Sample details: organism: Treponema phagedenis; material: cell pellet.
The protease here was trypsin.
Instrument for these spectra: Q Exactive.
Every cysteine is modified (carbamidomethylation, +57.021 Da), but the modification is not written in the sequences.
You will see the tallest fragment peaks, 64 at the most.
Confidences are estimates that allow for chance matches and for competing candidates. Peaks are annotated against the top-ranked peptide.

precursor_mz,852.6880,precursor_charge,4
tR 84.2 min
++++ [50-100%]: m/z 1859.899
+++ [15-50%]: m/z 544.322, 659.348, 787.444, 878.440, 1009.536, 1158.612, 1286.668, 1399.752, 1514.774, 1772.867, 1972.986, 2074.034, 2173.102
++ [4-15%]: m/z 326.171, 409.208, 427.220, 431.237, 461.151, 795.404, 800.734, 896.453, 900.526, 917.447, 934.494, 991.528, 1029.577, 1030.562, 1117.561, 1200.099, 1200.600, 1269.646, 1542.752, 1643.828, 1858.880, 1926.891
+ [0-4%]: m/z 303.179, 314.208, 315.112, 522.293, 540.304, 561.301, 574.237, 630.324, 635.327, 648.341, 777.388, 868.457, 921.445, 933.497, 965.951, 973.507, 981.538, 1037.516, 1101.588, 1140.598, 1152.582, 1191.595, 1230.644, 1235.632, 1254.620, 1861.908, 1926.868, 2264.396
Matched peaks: 303.18 = y2, 314.21 = int VTI, 326.17 = int PEV, 427.22 = int PEVT, 431.24 = y3, 461.15 = int SEED, 540.30 = int PEVTI, 544.32 = y4, 561.30 = b5, 630.32 = b6-H2O, 635.33 = y10-NH3 2+, 648.34 = b6, 659.35 = y5, 777.39 = b7-H2O, 787.44 = y6, 795.40 = b7, 868.46 = a8, 878.44 = b8-H2O, 896.45 = b8, 900.53 = y7, 921.45 = y15-H2O 2+, 981.54 = a9, 991.53 = b9-H2O, 1009.54 = b9, 1029.58 = y8, 1037.52 = y17 2+, 1140.60 = y9-H2O, 1158.61 = y9, 1191.60 = y20-NH3 2+, 1200.10 = y20 2+, 1200.60 = y20 2+ 13C, 1235.63 = b11, 1269.65 = y10-NH3, 1286.67 = y10, 1399.75 = y11, 1514.77 = y12, 1643.83 = y13, 1772.87 = y14, 1859.90 = y15, 1972.99 = y16, 2074.03 = y17, 2173.10 = y18
Peptide: KIDGFSFTIPEVTISEEDIQEELKDIQQR
Est. probability: 99%
Modified residues: none | Calculated monoisotopic mass: 3406.7144 Da | Explained intensity: 85% | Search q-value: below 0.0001 | From protein: Trigger factor (tig, A0AAE6M8H5) | Observed mass: 3406.723 Da